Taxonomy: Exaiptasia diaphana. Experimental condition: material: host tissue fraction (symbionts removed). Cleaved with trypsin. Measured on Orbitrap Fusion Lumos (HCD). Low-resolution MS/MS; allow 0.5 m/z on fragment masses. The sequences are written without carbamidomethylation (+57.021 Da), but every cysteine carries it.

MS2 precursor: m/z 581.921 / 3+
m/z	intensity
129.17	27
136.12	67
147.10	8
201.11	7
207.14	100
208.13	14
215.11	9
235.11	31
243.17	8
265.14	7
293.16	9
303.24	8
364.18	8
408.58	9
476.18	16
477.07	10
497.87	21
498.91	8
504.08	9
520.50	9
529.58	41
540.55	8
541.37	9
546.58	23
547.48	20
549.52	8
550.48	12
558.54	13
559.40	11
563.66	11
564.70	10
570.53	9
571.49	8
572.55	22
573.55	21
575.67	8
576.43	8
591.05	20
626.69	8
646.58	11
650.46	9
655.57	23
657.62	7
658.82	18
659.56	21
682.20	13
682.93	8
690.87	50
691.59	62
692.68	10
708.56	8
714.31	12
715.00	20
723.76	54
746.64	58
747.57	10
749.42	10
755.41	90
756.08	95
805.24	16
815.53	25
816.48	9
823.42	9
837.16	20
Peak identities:
m/z 207.14: a2
m/z 755.41: y12 2+
m/z 136.12: imm Y
m/z 690.87: y11 2+
m/z 235.11: b2
m/z 129.17: y1-H2O
m/z 655.57: y10 2+
m/z 837.16: y13 2+
m/z 591.05: y9 2+
m/z 476.18: y7 2+
m/z 823.42: y6
m/z 303.24: y2
m/z 147.10: y1
m/z 364.18: b3
Suggested sequence: AYEAENDKDEM(+15.99)ERK
Estimated confidence: 0.99
Lower-ranked matches: -
Mods: oxidation on M11 | Chemical formula: C70H110N20O30S | Calculated mass: 1742.7417 Da | From protein: Uncharacterized protein (A0A913XQA7) | Location: 2385-2398 | Protein's organism: Exaiptasia diaphana | Precursor neutral mass: 1742.741 Da